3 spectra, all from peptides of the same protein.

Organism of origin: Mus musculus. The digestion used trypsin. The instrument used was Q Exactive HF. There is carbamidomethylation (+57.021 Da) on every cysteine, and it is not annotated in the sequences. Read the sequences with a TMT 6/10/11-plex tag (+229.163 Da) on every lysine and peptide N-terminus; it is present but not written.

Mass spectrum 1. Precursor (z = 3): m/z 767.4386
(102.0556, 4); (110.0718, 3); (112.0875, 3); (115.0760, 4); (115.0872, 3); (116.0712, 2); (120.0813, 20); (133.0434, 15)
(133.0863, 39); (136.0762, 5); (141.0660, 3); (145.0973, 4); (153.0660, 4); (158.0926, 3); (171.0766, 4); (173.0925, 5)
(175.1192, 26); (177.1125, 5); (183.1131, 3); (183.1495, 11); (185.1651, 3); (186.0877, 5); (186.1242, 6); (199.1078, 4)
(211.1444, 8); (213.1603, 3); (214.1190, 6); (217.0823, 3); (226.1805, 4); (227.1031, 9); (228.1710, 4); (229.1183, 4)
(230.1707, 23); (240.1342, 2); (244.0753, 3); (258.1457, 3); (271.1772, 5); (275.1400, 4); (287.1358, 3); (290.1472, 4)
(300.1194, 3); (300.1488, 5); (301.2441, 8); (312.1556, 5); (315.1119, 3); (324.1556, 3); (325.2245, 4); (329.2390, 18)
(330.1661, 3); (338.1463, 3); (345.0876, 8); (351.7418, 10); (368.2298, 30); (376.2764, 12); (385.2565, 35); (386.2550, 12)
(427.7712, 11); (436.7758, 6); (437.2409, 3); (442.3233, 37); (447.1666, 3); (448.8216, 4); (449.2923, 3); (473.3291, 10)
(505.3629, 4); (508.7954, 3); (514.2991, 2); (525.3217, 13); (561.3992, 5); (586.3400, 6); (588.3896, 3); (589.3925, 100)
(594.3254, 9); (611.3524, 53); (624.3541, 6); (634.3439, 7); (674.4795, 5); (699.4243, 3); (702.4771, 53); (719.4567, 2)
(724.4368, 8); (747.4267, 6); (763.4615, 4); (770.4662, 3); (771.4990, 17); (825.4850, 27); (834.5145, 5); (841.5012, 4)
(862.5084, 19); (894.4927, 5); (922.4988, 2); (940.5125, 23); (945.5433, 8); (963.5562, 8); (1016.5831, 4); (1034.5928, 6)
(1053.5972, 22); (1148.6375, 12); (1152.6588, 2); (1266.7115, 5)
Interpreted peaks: 175.1192 = y1 +R; 385.2565 = y3 +PL; 514.2991 = y4 +E; 611.3524 = y5 +P; 724.4368 = y6 +I; 825.4850 = y7 +T; 940.5125 = y8 +D; 1053.5972 = y9 +I; 1152.6588 = y10 +V; 1266.7115 = y11 +N; 329.2390 = b1 +V; 442.3233 = b2 +L; 589.3925 = b3 +F; 702.4771 = b4 +I; 862.5084 = b5 +C; 963.5562 = b6 +T; 1034.5928 = b7 +A; 1148.6375 = b8 +N; 158.0926 = y1-NH3; 271.1772 = y2-NH3; 368.2298 = y3-NH3; 594.3254 = y5-NH3; 922.4988 = y8-H2O; 945.5433 = b6-H2O; 1016.5831 = b7-H2O; 301.2441 = a1; 561.3992 = a3; 674.4795 = a4; 834.5145 = a5; 145.0973 = int TA-CO; 173.0925 = int TA; 183.1495 = int IP-CO; 185.1651 = int VI-CO; 186.0877 = int AN; 186.1242 = int NV-CO; 199.1078 = int PE-CO; 211.1444 = int IP; 213.1603 = int VI; 214.1190 = int NV; 217.0823 = int DT; 227.1031 = int PE; 229.1183 = int ID; 287.1358 = int TAN; 312.1556 = int IDT-H2O; 324.1556 = int PEP; 330.1661 = int IDT; 437.2409 = int IPEP; 447.1666 = int CTAN; 102.0556 = imm E; 112.0875 = imm R-NH3; 120.0813 = imm F; 133.0434 = imm C(cam); 230.1707 = tag ion
Possible peptides:
  VLFICTANVIDTIPEPLR (confidence 99%)

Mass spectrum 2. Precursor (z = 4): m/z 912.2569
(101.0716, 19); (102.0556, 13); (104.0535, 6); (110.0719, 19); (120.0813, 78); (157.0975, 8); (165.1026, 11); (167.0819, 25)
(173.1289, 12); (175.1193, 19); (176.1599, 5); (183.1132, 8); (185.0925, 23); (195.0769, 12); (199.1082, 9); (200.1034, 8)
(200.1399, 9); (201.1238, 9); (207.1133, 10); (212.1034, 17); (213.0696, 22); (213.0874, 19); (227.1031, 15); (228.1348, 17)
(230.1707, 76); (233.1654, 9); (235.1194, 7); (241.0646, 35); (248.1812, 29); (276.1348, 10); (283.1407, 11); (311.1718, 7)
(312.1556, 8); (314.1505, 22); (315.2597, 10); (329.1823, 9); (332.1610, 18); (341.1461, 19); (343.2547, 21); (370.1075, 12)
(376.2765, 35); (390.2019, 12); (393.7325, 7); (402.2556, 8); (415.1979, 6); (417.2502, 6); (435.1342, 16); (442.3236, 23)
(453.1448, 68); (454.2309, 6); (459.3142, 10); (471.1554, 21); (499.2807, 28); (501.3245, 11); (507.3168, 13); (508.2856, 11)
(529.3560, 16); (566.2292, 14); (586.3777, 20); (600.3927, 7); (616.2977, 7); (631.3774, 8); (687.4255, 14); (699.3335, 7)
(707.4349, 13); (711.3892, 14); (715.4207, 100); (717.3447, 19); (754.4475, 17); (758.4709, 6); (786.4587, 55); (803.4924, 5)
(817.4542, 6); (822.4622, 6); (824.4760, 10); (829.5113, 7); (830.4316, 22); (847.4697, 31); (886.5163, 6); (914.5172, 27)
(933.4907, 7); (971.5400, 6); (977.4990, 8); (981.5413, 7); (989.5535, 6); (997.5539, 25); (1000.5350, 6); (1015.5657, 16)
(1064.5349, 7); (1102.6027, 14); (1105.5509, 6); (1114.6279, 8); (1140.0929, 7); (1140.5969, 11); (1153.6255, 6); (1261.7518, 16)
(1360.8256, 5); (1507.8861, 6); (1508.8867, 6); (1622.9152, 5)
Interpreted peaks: 175.1193 = y1 +R; 847.4697 = y7; 1261.7518 = y9 +GK; 631.3774 = y9 2+; 1360.8256 = y10 +V; 1507.8861 = y11 +F; 754.4475 = y11 2+; 1622.9152 = y12 +D; 989.5535 = y15 2+ +NLQ; 1102.6027 = y17 2+ +PE; 343.2547 = b1 +I; 442.3236 = b2 +V; 529.3560 = b3 +S; 586.3777 = b4 +G; 715.4207 = b5 +E; 786.4587 = b6 +A; 914.5172 = b7 +Q; 1015.5657 = b8 +T; 1114.6279 = b9 +V; 997.5539 = b8-H2O; 315.2597 = a1; 687.4255 = a5; 886.5163 = a7; 311.1718 = int QTV-H2O; 329.1823 = int QTV; 341.1461 = int PEN; 454.2309 = int PENL; 101.0716 = imm Q; 102.0556 = imm E; 120.0813 = imm F; 230.1707 = tag ion; 1508.8867 = y11 isotope
Possible peptides:
  IVSGEAQTVQVTPENLQDFVGKPVFTVER (confidence 99%)
Further peaks fit a co-eluting peptide: CPETLFQPSFIGMESAGIHETTYNSIMK, charge 4, m/z 912.46; its peaks: 376.2765 = y1; 507.3168 = y2; 616.2977 = b3; 707.4349 = y4; 717.3447 = b4; 830.4316 = b5; 977.4990 = b6; 1105.5509 = b7

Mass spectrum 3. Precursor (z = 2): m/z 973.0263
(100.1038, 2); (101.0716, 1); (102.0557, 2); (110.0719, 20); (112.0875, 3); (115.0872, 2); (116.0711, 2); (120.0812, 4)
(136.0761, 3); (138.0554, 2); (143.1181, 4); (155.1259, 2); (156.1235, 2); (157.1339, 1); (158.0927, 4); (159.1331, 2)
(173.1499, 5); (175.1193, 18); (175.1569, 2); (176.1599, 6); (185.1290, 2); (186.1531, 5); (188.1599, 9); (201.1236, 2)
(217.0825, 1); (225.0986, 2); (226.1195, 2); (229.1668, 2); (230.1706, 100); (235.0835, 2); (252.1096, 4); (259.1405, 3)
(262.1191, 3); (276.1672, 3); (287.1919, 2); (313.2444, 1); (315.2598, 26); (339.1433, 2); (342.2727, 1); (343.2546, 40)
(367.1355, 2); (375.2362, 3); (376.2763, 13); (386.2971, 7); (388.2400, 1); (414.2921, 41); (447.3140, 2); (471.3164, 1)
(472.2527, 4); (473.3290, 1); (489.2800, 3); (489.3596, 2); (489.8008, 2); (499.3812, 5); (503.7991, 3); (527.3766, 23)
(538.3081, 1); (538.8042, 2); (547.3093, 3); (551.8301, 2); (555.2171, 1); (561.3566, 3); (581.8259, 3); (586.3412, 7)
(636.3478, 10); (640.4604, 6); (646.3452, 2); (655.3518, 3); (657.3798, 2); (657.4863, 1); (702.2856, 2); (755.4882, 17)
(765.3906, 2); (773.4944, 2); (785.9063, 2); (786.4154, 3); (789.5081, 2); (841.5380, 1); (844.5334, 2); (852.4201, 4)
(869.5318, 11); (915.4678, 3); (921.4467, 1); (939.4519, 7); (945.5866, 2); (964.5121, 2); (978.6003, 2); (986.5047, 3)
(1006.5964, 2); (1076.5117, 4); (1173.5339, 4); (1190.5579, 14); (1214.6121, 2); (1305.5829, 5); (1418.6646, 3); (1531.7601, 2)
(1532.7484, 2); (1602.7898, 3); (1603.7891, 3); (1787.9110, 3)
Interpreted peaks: 175.1193 = y1 +R; 276.1672 = y2 +T; 375.2362 = y3 +V; 489.2800 = y4 +N; 636.3478 = y5 +F; 765.3906 = y6 +E; 852.4201 = y7 +S; 939.4519 = y8 +S; 1076.5117 = y9 +H; 1190.5579 = y10 +N; 1305.5829 = y11 +D; 1418.6646 = y12 +L; 1531.7601 = y13 +L; 1602.7898 = y14 +A; 343.2546 = b1 +L; 414.2921 = b2 +A; 527.3766 = b3 +L; 640.4604 = b4 +L; 755.4882 = b5 +D; 869.5318 = b6 +N; 1006.5964 = b7 +H; 503.7991 = b7 2+; 547.3093 = b8 2+ +S; 655.3518 = b10 2+ +SE; 785.9063 = b12 2+ +FN; 158.0927 = y1-NH3; 259.1405 = y2-NH3; 472.2527 = y4-NH3; 921.4467 = y8-H2O; 1173.5339 = y10-NH3; 538.3081 = b8-H2O 2+; 538.8042 = b8-NH3 2+; 581.8259 = b9-H2O 2+; 646.3452 = b10-H2O 2+; 315.2598 = a1; 386.2971 = a2; 499.3812 = a3; 841.5380 = a6; 978.6003 = a7; 964.5121 = prec-NH3 2+; 157.1339 = int AL-CO; 185.1290 = int AL; 201.1236 = int VT; 217.0825 = int SE; 225.0986 = int HS; 252.1096 = int NH; 262.1191 = int FN; 339.1433 = int NHS; 367.1355 = int DNH; 102.0557 = imm E; 110.0719 = imm H; 112.0875 = imm R-NH3; 120.0812 = imm F; 230.1706 = tag ion; 1603.7891 = y14 isotope
Possible peptides:
  LALLDNHSSEFNVTR (confidence 99%)
Further peaks fit a co-eluting peptide: LQDAEEAVEAVNAK, charge 2, m/z 973.03; its peaks: 376.2763 = y1; 447.3140 = y2; 471.3164 = b2; 561.3566 = y3; 586.3412 = b3; 657.3798 = b4; 786.4154 = b5; 915.4678 = b6; 986.5047 = b7; 1214.6121 = b9

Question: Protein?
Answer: Lon protease homolog, mitochondrial (Lonp1, Q8CGK3).

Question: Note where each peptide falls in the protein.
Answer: LALLDNHSSEFNVTR (434-448), VLFICTANVIDTIPEPLR (622-639), IVSGEAQTVQVTPENLQDFVGKPVFTVER (716-744).

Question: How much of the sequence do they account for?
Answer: Residues covered: 62; residues in the protein: 949; coverage: 7%.